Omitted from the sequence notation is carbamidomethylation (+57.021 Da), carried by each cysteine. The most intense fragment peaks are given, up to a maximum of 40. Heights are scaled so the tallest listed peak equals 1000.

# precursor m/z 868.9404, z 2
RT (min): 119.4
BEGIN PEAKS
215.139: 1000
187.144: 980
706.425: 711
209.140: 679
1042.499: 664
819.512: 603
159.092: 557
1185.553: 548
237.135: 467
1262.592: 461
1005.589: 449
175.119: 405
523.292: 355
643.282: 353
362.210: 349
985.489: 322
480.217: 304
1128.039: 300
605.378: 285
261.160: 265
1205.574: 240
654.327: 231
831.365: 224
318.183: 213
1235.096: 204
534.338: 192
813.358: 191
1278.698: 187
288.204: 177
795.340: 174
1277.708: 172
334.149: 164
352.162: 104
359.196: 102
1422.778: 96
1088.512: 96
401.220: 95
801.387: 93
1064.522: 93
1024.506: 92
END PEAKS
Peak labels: y4 (523.29), y5 (654.33), y6 (801.39), y8 (985.49), y9 (1042.50), y10 (1205.57), y11 (1262.59), b2 (215.14), b3 (362.21), y3-NH3 (359.20), y9-H2O (1024.51), a2 (187.14), internal FLG (318.18)
Proposed sequence: TIFLGYGPSFMFQTK, confident, 99%
PTMs: none | Formula: C84H121N17O21S | Theoretical neutral mass: 1735.8644 Da | Matched intensity: 39% | Cleavages seen: 9 of 14 | Neutral mass: 1735.866 Da

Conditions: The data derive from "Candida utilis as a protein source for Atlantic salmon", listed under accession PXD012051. Taxonomy: Salmo salar. Sample conditions: material: blood plasma. The peptides result from digestion with trypsin. Instrument = Q Exactive.